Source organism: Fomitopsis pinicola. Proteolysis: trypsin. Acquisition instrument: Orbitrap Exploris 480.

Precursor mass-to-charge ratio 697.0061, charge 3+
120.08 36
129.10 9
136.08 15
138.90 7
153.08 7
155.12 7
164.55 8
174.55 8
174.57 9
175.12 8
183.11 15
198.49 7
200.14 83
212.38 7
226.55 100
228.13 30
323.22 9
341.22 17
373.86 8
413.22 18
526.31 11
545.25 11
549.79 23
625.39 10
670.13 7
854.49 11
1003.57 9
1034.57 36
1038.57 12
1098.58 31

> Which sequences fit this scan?
NLIDQDEYPM[Oxidation]TQVIHTR
Chance of being right: 0.99

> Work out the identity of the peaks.
136.08 -> immonium Y; 175.12 -> y_1; 200.14 -> a_2; 228.13 -> b_2; 341.22 -> b_3; 413.22 -> y_3; 526.31 -> y_4; 549.79 -> y_9²⁺; 625.39 -> y_5; 854.49 -> y_7; 1098.58 -> y_9

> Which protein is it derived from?
Glutamate decarboxylase (DAEQUDRAFT_731384, A0A165MB51, Daedalea quercina), residues 102 to 118; it is shared, with other genes numbering 1.

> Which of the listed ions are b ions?
b2 and b3.

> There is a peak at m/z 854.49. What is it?
The identity of the m/z 854.49 peak is y_7: the last 7 residues (TQVIHTR), charge 1+.